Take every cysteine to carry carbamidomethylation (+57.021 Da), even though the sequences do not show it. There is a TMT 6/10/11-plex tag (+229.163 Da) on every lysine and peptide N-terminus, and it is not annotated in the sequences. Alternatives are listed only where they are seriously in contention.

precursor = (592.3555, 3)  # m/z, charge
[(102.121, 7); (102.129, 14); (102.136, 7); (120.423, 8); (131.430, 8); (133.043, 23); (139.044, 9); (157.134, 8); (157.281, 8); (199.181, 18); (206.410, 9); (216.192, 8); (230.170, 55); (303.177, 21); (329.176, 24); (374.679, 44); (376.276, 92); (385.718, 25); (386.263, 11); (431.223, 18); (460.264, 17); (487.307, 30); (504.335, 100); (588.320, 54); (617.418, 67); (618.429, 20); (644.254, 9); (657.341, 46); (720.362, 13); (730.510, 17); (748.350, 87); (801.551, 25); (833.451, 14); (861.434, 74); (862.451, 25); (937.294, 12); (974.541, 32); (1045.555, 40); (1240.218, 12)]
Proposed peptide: TEQCLLALLQK
Confidence: 99%
Next best: none
Modifications: only the fixed ones; Error: +1.0 ppm; Source protein: Tyrosine-protein kinase BAZ1B (Baz1b, A6J0E2); Residues: 1425-1435; Organism: Rattus norvegicus
Peaks accounted for:
  133.043 Imm-C(cam)
  230.170 intact tag
  376.276 y1
  460.264 b2
  487.307 y2-17
  504.335 y2
  588.320 b3
  617.418 y3
  730.510 y4
  748.350 b4
  861.434 b5
  1045.555 b7

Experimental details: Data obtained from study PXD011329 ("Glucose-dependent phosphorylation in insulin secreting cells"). The analysed material came from Rattus norvegicus. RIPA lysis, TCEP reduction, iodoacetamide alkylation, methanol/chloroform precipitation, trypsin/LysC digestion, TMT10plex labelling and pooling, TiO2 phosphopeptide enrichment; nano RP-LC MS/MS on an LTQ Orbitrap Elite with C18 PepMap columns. Sample details: strain: INS-1E; material: cell lysate; medium: Krebs-Ringer bicarbonate HEPES buffer; multiplexed conditions: high glucose 16.7 mM and low glucose 2.5 mM at 5, 30 and 60 min. Digestion of the proteins employed trypsin. Acquired on LTQ Orbitrap Elite.